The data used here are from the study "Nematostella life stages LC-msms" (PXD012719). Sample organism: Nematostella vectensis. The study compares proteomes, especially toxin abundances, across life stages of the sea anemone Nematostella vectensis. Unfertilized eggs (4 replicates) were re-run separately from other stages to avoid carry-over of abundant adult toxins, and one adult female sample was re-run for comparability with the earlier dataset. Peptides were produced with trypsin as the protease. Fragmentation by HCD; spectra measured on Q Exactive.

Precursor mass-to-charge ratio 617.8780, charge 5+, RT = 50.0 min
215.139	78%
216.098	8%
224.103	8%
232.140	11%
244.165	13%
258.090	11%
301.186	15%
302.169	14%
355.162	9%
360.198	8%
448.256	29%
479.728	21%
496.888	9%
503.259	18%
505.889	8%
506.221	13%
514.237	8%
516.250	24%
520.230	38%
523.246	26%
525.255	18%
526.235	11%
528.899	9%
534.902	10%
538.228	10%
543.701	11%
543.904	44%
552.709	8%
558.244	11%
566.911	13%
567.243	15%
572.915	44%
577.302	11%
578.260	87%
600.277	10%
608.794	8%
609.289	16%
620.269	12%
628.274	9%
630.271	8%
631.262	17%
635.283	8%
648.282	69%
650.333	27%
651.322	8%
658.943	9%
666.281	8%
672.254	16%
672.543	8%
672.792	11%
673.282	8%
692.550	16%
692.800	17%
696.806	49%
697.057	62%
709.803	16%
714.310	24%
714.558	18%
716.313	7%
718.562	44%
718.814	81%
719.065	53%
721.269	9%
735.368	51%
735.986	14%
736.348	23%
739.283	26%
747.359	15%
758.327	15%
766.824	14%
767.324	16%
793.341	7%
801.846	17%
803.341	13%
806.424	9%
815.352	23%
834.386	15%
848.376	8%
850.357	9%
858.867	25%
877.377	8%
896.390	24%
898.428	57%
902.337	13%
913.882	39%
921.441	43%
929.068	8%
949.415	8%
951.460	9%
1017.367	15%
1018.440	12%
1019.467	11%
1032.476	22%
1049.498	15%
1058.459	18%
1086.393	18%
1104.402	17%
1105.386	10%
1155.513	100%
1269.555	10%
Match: TLSPGSHAEHGGKPYC[+57.0215]HNPC[+57.0215]YSAEFGPK
ID confidence: very high
PTMs: carbamidomethylation on C16 and carbamidomethylation on C20; Theoretical neutral mass: 3084.3607 Da; Matched intensity: 29%; Backbone bonds with an ion: 16 of 27; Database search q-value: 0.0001; Protein match: LIM zinc-binding domain-containing protein (NEMVEDRAFT_v1g247501, A7SUJ7); Protein positions: 37-64; Neutral mass: 3084.354 Da
Peak assignments:
  244.17 y2
  301.19 y3
  448.26 y4
  577.30 y5
  735.37 y7
  898.43 y8
  1058.46 y9
  1155.51 y10
  578.26 y10++
  1269.56 y11
  635.28 y11++
  913.88 y15++
  735.99 y19+++
  848.38 y22+++
  877.38 y23+++
  896.39 y24+++
  215.14 b2
  302.17 b3
  929.07 b25+++
  672.25 internal-PYC[+57.0215]HN